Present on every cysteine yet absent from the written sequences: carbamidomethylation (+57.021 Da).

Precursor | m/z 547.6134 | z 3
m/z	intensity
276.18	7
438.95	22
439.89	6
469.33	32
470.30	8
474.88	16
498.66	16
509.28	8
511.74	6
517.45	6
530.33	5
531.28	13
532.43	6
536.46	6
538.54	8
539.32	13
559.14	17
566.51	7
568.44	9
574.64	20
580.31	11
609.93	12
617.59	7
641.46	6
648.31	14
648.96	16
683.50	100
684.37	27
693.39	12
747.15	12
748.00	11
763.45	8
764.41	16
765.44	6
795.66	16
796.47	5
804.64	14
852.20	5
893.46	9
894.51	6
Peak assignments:
mz,ion
509.28,y5
580.31,y6
693.39,y7
764.41,y8
609.93,y12++
683.50,y13++
276.18,b2
474.88,b8++
531.28,b9++
469.33,b13-H2O+++
765.44,y8 isotope
Peptide: FKFDAMHAIAGAYAK
Estimated probability: 0.99
Mods: none
Formula: C77H113N19O19S
Intensity explained: 43%
Bonds covered: 6 of 14
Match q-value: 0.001
Protein match: phosphoglucomutase (alpha-D-glucose-1,6-bisphosphate-dependent) (KP509_23G070000, A0A8T2S3I0)
Location: 288-302
Protein's organism: Ceratopteris richardii
Measured neutral mass: 1639.818 Da
Residues whose order the peaks leave open: F1-K2, D4-H7, G11-K15

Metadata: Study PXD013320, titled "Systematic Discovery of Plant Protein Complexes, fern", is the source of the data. Sample from Ceratopteris richardii. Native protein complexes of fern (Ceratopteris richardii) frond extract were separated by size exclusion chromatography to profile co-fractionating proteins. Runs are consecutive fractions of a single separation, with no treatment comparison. Recorded for this sample: run type: fraction series; material: frond extract; extract: native extract, size exclusion chromatography. The digesting enzyme was trypsin. These spectra were measured on Orbitrap Fusion. Fragments were measured at unit resolution, so match them within 0.5 m/z.